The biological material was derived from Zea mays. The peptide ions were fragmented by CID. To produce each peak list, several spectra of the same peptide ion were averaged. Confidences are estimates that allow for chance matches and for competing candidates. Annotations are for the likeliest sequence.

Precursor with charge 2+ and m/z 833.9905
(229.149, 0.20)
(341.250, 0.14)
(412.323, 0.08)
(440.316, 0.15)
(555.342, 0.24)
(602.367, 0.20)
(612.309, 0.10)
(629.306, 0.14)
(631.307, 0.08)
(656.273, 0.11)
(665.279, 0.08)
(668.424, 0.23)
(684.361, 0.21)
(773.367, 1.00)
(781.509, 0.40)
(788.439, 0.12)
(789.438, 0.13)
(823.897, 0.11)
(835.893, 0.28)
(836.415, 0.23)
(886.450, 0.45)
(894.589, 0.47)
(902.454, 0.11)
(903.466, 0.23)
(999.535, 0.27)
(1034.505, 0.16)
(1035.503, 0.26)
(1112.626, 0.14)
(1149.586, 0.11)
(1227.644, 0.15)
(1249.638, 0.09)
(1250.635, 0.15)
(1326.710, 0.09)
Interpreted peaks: [(773.367, "y7"), (886.450, "y8"), (999.535, "y9"), (1112.626, "y10"), (1227.644, "y11"), (1326.710, "y12"), (341.250, "b3"), (440.316, "b4"), (555.342, "b5"), (668.424, "b6"), (781.509, "b7"), (894.589, "b8"), (412.323, "a4")]
Possible sequences:
* KVIVDLLLPAIDSDR | fairly high
Modifications: none; Formula: C75H131N19O23; Theoretical neutral mass: 1665.9665 Da; Order taken from the database: K1-I3, P9-R15